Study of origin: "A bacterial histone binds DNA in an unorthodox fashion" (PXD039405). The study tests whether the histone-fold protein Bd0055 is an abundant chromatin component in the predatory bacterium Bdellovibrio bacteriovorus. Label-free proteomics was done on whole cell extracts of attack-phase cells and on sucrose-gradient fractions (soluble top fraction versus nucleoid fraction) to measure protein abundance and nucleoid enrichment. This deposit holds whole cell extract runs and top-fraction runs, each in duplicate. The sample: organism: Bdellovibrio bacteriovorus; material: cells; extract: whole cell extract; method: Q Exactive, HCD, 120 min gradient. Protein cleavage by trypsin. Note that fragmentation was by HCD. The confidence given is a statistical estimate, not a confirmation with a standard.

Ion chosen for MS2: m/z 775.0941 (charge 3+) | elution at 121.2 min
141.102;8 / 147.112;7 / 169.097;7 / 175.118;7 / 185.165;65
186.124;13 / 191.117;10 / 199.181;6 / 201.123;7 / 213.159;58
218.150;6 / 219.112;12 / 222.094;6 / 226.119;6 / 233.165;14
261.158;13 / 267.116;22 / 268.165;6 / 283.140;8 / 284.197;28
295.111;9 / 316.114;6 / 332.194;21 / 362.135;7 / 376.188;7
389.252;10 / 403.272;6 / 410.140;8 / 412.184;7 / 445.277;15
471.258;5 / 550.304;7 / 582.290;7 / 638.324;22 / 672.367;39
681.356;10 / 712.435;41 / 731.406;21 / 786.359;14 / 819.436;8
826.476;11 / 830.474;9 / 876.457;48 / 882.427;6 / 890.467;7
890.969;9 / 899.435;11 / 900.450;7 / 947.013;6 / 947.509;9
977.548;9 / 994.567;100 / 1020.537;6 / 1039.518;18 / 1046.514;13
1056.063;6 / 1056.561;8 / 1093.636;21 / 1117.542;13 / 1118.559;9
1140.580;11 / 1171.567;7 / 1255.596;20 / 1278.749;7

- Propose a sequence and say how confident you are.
  VLAFLDAEDAK(cam)VPANPGILNAK
Reliability: high
Alternatives: none

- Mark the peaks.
  141.102 -> int. PA-CO | 147.112 -> y1 | 169.097 -> int. PA | 185.165 -> a2 | 191.117 -> int. AF-CO | 201.123 -> y2-NH3 | 213.159 -> b2 | 218.150 -> y2 | 219.112 -> int. AF | 233.165 -> int. FL-CO | 261.158 -> int. FL | 268.165 -> int. VPA | 283.140 -> int. PAN | 284.197 -> b3 | 316.114 -> int. DAE | 332.194 -> y3 | 376.188 -> int. FLD | 445.277 -> y4 | 471.258 -> int. DAK(cam)V | 712.435 -> y7 | 826.476 -> y8 | 890.467 -> y17²⁺ | 890.969 -> y17²⁺ M+1 | 947.013 -> y18²⁺ | 947.509 -> y18²⁺ M+1 | 977.548 -> y10-NH3 | 994.567 -> y10 | 1020.537 -> y19²⁺ | 1056.063 -> y20²⁺ | 1056.561 -> y20²⁺ M+1 | 1093.636 -> y11 | 1278.749 -> y12

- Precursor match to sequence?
  The expected m/z is 775.0934, making the error +0.9 ppm.

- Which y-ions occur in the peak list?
  y1, y2, y3, y4, y7, y8, y10, y11, y12, y17, y18, y19 and y20.